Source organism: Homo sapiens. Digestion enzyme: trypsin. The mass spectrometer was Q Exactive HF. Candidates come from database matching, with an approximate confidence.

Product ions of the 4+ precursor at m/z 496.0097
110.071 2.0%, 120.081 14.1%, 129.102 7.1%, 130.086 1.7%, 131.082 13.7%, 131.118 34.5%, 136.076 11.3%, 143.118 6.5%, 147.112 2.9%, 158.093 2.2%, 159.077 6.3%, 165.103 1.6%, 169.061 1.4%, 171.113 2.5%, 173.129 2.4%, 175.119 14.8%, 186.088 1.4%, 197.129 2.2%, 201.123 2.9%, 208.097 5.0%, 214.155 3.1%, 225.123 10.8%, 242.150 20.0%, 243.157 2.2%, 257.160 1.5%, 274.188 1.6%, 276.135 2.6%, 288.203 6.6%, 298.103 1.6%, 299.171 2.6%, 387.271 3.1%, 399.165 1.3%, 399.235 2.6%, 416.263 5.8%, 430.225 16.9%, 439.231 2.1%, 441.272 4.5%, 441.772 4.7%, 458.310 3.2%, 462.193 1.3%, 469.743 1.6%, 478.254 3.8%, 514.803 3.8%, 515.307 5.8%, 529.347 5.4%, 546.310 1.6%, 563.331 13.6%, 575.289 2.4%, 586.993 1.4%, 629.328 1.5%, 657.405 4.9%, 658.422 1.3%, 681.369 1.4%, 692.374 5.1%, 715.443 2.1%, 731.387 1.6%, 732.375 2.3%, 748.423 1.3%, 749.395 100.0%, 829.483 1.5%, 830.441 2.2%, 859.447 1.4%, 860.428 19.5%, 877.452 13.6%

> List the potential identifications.
SAVDEDRKM(ox)YLQAAIVR
Est. probability: 99%

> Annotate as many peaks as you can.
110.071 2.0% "?", 120.081 14.1% "?", 129.102 7.1% "?", 130.086 1.7% "?", 131.082 13.7% "a2", 131.118 34.5% "?", 136.076 11.3% "imm Y", 143.118 6.5% "?", 147.112 2.9% "?", 158.093 2.2% "y1-NH3", 159.077 6.3% "b2", 165.103 1.6% "?", 169.061 1.4% "?", 171.113 2.5% "?", 173.129 2.4% "?", 175.119 14.8% "y1", 186.088 1.4% "?", 197.129 2.2% "?", 201.123 2.9% "?", 208.097 5.0% "?", 214.155 3.1% "?", 225.123 10.8% "?", 242.150 20.0% "?", 243.157 2.2% "?", 257.160 1.5% "y2-NH3", 274.188 1.6% "y2", 276.135 2.6% "?", 288.203 6.6% "?", 298.103 1.6% "?", 299.171 2.6% "?", 387.271 3.1% "y3", 399.165 1.3% "?", 399.235 2.6% "?", 416.263 5.8% "?", 430.225 16.9% "?", 439.231 2.1% "?", 441.272 4.5% "?", 441.772 4.7% "?", 458.310 3.2% "y4", 462.193 1.3% "?", 469.743 1.6% "?", 478.254 3.8% "?", 514.803 3.8% "?", 515.307 5.8% "?", 529.347 5.4% "y5", 546.310 1.6% "?", 563.331 13.6% "?", 575.289 2.4% "?", 586.993 1.4% "?", 629.328 1.5% "?", 657.405 4.9% "y6", 658.422 1.3% "?", 681.369 1.4% "?", 692.374 5.1% "?", 715.443 2.1% "?", 731.387 1.6% "?", 732.375 2.3% "?", 748.423 1.3% "?", 749.395 100.0% "?", 829.483 1.5% "?", 830.441 2.2% "?", 859.447 1.4% "?", 860.428 19.5% "?", 877.452 13.6% "?"

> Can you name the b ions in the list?
b2.

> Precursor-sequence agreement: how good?
Theoretical m/z 496.0097; mass error -0.1 ppm.

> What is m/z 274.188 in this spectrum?
The peak at m/z 274.188 is the ion y2, which here means the last 2 residues (VR), charge 1+.

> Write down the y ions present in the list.
y1, y2, y3, y4, y5 and y6.